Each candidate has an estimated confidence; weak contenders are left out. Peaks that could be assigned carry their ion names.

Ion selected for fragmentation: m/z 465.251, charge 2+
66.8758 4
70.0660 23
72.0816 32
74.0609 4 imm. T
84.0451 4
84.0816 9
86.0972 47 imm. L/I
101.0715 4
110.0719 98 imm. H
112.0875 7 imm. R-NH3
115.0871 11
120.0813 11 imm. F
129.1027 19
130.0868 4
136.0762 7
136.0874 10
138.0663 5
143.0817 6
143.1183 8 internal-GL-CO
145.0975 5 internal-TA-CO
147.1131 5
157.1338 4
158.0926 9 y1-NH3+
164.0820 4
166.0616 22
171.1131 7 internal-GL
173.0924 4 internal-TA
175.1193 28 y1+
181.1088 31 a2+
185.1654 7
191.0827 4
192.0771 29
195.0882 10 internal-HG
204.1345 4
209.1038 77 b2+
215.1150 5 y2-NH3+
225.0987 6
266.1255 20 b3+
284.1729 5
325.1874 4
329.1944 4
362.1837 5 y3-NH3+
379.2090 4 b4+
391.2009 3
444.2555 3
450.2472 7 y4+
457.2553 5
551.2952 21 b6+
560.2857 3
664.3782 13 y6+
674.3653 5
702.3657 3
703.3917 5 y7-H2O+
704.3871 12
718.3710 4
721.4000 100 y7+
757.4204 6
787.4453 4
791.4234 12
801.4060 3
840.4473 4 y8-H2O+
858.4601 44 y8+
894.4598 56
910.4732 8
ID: AHGLTAFGR, probability 99%
Modifications: none
Molecular formula: C41H64N14O11
Calculated monoisotopic mass: 928.4879 Da
Cleavages seen: 7 of 8
Source protein: Membrane dipeptidase (Peptidase family M19) (SRIMR7_24930, A0ABY3Z503)
Location: 169-177
Precursor neutral mass: 928.487 Da

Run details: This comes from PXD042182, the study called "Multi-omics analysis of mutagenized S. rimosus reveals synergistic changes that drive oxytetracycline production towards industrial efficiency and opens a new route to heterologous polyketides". The sample was obtained from Streptomyces rimosus subsp. rimosus. Enzyme used for proteolysis: trypsin. Spectrometer: Q Exactive HF. Processing: isotope clusters collapsed and converted to charge 1; other peaks left as measured.